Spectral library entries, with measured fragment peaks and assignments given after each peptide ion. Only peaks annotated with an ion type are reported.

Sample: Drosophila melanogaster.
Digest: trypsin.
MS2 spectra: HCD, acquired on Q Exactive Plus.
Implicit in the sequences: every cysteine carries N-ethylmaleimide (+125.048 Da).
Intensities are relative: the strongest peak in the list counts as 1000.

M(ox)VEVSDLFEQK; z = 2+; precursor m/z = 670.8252
- 101.072:125 (immonium Q)
- 102.056:136 (immonium E)
- 104.053:64 (immonium M)
- 120.081:385 (immonium F)
- 129.103:327 (y1-H2O)
- 130.087:110 (y1-NH3)
- 147.113:206 (y1)
- 183.113:118 (b2-CH4SO)
- 219.116:1000 (a2)
- 247.111:554 (b2)
- 258.145:117 (y2-NH3)
- 275.172:103 (y2)
- 312.156:76 (b3-CH4SO)
- 376.154:371 (b3)
- 404.214:80 (y3)
- 551.283:118 (y4)
- 638.826:122 (prec-CH4SO++)
- 664.369:108 (y5)
- 779.394:102 (y6)
- 866.423:399 (y7)
- 965.494:272 (y8)
- 1076.525:75 (y9-H2O)
- 1094.537:380 (y9)
Est. probability: 0.99